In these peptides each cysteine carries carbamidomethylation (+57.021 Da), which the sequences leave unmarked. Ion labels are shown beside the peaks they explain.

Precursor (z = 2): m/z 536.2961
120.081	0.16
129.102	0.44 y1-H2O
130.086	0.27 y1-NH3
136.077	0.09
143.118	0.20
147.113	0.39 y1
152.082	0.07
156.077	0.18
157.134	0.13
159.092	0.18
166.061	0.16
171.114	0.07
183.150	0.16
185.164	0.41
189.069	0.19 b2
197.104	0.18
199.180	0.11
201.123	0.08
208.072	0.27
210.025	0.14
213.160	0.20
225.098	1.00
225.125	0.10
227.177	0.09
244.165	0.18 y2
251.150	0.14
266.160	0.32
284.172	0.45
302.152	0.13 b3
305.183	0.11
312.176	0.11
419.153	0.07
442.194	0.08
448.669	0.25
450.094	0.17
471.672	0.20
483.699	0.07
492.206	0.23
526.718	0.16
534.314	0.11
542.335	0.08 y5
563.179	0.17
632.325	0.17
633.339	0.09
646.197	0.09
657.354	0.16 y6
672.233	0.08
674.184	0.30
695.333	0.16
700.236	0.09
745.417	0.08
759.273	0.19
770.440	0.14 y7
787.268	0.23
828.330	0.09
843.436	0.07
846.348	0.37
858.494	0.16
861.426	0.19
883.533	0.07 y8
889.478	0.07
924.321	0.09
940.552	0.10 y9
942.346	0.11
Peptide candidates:
  MGLLDIGQPK | 0.90
Modified residues: none
Mass error: -1.6 ppm
Backbone bonds with an ion: 7 of 9
Protein match: NADPH-dependent curcumin reductase (curA, P76113)
Protein positions: 139-148
Observed mass: 1070.578 Da
Residues the ladder does not order: I6-Q8

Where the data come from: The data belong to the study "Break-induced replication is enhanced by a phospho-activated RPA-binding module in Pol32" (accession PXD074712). The study's record names Escherichia coli and Saccharomyces cerevisiae. The peptides result from digestion with trypsin. Acquisition details: instrument Orbitrap Exploris 480, fragmentation HCD.